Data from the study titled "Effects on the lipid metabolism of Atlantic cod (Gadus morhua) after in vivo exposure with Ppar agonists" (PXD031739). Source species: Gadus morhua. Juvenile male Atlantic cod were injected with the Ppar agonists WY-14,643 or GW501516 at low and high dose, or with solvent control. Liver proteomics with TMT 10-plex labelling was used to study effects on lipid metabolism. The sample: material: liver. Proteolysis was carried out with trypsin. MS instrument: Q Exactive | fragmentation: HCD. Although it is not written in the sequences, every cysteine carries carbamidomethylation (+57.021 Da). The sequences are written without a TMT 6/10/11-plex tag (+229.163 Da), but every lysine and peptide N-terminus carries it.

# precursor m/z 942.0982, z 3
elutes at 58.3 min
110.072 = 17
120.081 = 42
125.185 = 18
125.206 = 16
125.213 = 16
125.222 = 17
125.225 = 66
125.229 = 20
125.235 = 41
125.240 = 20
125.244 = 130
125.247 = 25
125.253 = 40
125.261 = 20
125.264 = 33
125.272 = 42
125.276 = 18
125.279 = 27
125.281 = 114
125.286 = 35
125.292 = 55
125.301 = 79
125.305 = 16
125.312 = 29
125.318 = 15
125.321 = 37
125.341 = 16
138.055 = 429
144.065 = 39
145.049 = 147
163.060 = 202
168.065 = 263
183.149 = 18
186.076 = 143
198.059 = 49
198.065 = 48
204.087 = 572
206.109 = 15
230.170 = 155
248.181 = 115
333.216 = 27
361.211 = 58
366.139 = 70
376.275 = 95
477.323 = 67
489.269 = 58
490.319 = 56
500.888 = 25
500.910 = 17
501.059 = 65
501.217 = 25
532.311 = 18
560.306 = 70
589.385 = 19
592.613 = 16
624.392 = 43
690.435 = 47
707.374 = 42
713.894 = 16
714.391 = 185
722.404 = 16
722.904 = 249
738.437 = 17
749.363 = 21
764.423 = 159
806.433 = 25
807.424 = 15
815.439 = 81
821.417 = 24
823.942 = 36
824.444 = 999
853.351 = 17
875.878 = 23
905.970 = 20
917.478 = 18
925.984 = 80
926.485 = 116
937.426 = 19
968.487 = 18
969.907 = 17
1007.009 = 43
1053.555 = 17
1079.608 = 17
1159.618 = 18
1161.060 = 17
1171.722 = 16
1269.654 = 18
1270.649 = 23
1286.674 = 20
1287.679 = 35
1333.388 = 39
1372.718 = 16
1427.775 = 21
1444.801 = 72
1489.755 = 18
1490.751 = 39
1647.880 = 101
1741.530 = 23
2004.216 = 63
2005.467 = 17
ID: MQAFN[+1378.4757]FTK via the M+1 peak
Estimated probability: 0.90
Mods: an N-glycan of composition HexNAc2Hex6 on N5
Molecular formula: C113[13C]8H193N15[15N]2O56S
Monoisotopic mass: 2822.2707 Da
Share of listed intensity explained: 57%
Cleavages seen: 7 of 7
From protein: Lysosome-associated membrane glycoprotein 2-like luminal domain-containing protein (cd68, A0A8C5CIY5)
Location: 326-333
Taxon: Gadus morhua
Measured neutral mass: 2823.273 Da (M+1 peak)
Stretches of unproven order: none
Fragment assignments: 824.44 Y1^2, 204.09 ox HexNAc, 138.06 ox HexNAc fragment, 168.07 ox HexNAc-2H2O, 722.90 Y0^2, 230.17 cleaved tag, 186.08 ox HexNAc-H2O, 926.49 Y2^2 iso1, 1647.88 Y1, 376.28 y1, 925.98 Y2^2, 1444.80 Y0, 366.14 ox HexHexNAc, 560.31 b3, 477.32 y2, 361.21 b1, 489.27 b2, 1007.01 Y3^2, 624.39 y3, 120.08 F immonium, 707.37 b4, 144.07 ox HexNAc fragment, 333.22 a1, 821.42 b5, 532.31 a3, 968.49 b6, 738.44 y4